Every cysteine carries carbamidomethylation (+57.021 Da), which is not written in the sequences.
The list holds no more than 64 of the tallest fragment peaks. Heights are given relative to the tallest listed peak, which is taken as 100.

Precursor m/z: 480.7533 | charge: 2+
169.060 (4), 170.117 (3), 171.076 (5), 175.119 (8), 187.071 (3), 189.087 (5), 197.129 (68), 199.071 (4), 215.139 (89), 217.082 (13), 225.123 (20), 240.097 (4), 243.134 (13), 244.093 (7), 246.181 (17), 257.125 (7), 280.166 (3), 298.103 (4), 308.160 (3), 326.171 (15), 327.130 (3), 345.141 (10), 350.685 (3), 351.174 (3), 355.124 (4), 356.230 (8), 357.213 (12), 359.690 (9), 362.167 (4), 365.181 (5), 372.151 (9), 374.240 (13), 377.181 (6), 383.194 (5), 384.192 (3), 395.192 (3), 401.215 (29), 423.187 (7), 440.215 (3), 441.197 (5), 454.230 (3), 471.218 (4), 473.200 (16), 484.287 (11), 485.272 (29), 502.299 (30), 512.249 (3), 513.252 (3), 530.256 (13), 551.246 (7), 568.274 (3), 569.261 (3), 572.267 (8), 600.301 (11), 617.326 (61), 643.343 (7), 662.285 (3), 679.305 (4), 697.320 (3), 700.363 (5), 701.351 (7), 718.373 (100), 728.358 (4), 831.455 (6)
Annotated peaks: y6+ (718.373), a2+ (215.139), y5+ (617.326), y4+ (502.299), y4-NH3+ (485.272), b2-H2O+ (225.123), y2+ (246.181), int TDQQ (473.200), b3-H2O+ (326.171), int TD (217.082), y3+ (374.240), b2+ (243.134), y3-NH3+ (357.213), y4-H2O+ (484.287), y5-NH3+ (600.301), int TDQ (345.141), y6++ (359.690), int DQQ (372.151), y3-H2O+ (356.230), int DQ (244.093), y6-NH3+ (701.351), int QQ (257.125), y7+ (831.455), y6-H2O+ (700.363), int TD-CO (189.087), b4-H2O+ (441.197), int DQQV (471.218), int TD-H2O (199.071), int TDQ-H2O (327.130), b5-H2O+ (569.261), b6-H2O+ (697.320), y6-NH3++ (351.174), y6-H2O++ (350.685)
Interpretation: ELTDQQVK
Assignment confidence: confident
Mods: none
Elemental formula: C40H69N11O16
Calculated monoisotopic mass: 959.4924 Da
Error: -0.3 ppm
Intensity explained: 70%
Protein: Cytochrome c peroxidase (cpx, O66533)
Protein's organism: Aquifex aeolicus
Observed mass: 959.492 Da
Order not fixed by the main ion series: V7-K8

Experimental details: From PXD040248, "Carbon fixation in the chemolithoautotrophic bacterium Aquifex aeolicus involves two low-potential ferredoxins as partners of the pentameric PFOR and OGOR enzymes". The sample was prepared from Aquifex aeolicus. For digestion, trypsin was used. Note that the data were acquired on Q Exactive with HCD fragmentation.